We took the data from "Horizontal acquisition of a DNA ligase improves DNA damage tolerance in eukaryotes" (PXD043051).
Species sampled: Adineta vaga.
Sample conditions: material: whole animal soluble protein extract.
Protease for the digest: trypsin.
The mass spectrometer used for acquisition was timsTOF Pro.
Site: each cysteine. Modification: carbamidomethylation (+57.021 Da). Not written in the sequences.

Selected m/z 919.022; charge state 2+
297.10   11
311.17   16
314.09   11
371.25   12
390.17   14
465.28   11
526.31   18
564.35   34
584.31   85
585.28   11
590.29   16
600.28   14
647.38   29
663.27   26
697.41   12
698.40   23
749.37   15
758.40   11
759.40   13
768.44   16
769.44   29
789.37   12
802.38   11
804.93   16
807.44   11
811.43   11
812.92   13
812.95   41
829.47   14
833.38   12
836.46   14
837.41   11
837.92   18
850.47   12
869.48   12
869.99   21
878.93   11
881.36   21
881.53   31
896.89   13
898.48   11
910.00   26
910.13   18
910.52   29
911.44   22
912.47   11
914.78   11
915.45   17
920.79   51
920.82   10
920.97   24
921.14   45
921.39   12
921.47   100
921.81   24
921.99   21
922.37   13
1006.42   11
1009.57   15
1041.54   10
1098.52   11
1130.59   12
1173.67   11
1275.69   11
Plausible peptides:
* VLHTLTYQLALPQPSR 99%
Modified residues: none
Share of listed intensity explained: 30%
Cleavages seen: 8 of 15
Measured neutral mass: 1836.029 Da
Stretches of unproven order: H3-L5, T6-Y7, P12-R16
Assignments:
- 584.31: y5
- 697.41: y6
- 768.44: y7
- 881.53: y8
- 1009.57: y9
- 812.95: y14++
- 869.48: y15++
- 564.35: b5
- 647.38: b6-H2O
- 526.31: b9-H2O++
- 910.00: parent-H2O++
- 910.52: parent-NH3++
- 465.28: int(LHTL)
- 869.99: y15++ iso1